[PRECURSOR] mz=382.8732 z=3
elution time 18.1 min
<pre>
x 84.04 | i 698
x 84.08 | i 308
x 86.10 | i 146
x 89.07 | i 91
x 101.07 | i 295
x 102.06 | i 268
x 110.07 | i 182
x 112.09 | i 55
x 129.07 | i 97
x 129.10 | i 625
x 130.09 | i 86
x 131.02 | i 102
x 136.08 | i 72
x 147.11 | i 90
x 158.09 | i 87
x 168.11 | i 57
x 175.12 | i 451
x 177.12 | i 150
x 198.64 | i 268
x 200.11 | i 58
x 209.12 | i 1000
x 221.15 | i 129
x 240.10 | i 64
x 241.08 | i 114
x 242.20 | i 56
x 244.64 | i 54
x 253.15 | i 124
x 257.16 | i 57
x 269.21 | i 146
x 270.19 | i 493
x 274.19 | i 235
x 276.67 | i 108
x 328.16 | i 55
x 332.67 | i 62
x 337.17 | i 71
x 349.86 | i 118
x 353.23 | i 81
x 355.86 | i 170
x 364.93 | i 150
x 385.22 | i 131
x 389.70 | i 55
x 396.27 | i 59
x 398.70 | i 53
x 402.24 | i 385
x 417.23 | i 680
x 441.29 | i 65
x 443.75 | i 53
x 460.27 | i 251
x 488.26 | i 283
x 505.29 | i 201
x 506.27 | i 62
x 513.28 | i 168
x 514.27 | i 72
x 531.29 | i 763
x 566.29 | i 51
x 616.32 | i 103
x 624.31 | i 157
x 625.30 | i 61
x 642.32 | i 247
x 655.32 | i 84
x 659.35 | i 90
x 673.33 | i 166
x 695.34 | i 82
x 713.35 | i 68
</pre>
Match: RLM[Oxidation]AQEQVR
Confidence in the match: 99%
Runners-up: n/a
Mods: oxidation on M3; Monoisotopic mass: 1145.5975 Da; Precursor mass error: +0.2 ppm; Explained intensity: 61%; Bond coverage: 7 of 8; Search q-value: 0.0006; Taxon: Homo sapiens; Specificity: one end was not made by the enzyme; Order taken from the database: R1-L2
Assignments:
m/z 84.04: Imm-E-H2O
m/z 86.10: Imm-L/I
m/z 101.07: Imm-Q
m/z 102.06: Imm-E
m/z 112.09: Imm-R-NH3
m/z 158.09: y1-NH3+
m/z 175.12: y1+
m/z 200.11: b3-H2O++
m/z 209.12: b3++
m/z 242.20: a2+
m/z 244.64: b4++
m/z 257.16: y2-NH3+
m/z 270.19: b2+
m/z 274.19: y2+
m/z 353.23: b3-CH4SO+
m/z 385.22: y3-NH3+
m/z 402.24: y3+
m/z 417.23: b3+
m/z 460.27: a4+
m/z 488.26: b4+
m/z 513.28: y4-H2O+
m/z 531.29: y4+
m/z 616.32: b5+
m/z 642.32: y5-NH3+
m/z 659.35: y5+
m/z 713.35: y6-NH3+

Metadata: The sample material stems from Homo sapiens. Experimental condition: strain: HEK293T; material: cells (anti-FLAG immunoprecipitate); time: 48 h after transfection. Digestion of the proteins employed trypsin. The instrument was Q Exactive, and the fragmentation method was HCD.